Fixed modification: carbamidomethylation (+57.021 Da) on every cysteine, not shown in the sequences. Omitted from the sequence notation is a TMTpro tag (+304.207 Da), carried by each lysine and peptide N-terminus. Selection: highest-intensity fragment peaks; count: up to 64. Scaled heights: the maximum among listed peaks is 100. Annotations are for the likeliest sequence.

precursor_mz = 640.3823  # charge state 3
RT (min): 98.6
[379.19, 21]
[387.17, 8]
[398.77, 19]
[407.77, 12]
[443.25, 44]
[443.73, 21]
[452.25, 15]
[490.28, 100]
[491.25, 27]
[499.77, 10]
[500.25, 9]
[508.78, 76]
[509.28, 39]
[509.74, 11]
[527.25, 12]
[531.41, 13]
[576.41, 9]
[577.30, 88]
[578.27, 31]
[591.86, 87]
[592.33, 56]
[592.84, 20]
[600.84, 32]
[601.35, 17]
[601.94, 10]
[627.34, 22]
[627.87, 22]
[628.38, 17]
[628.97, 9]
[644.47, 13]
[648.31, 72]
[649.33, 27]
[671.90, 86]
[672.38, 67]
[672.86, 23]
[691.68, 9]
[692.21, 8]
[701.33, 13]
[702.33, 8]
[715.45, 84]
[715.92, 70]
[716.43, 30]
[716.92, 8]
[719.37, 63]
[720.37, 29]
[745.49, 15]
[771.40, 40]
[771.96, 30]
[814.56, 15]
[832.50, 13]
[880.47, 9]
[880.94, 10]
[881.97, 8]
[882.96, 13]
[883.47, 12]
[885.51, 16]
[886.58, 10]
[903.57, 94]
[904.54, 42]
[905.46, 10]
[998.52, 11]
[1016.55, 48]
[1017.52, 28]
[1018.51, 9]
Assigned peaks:
490.28: y4
577.30: y5 +S
648.31: y6 +A
719.37: y7 +A
1016.55: y10 +PSL
508.78: y10^2
531.41: b2 +LL
644.47: b3 +L
745.49: b4 +T
903.57: b6 +SA
600.84: b9^2 +PSL
671.90: b11^2 +AA
715.45: b12^2 +S
701.33: y7-H2O
814.56: b5-H2O
591.86: b9-H2O^2
832.50: y8 or b5
491.25: y4 iso1
578.27: y5 iso1
649.33: y6 iso1
720.37: y7 iso1
904.54: b6 iso1
1017.52: y10 iso1
Interpretation: LLLTSAPSLAASPAFR (confidence 99%)
Modified residues: only the fixed ones
Formula: C82[13C]7H148N20[15N]2O24
Error: +2.0 ppm
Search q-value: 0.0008
Residues the ladder does not order: L1-L2, S5-A6, P7-L9, P13-R16

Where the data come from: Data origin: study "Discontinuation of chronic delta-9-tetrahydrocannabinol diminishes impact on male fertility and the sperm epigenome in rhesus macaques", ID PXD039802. Sample source (organism): Macaca mulatta. Experimental condition: run type: fraction series; material: seminal fluid; mixed conditions: pre-THC, moderate THC, heavy THC and post-discontinuation samples plus pooled reference. The proteins were cleaved with trypsin. The spectra were recorded on Orbitrap Fusion. MS2 resolution: low (0.5 m/z tolerance).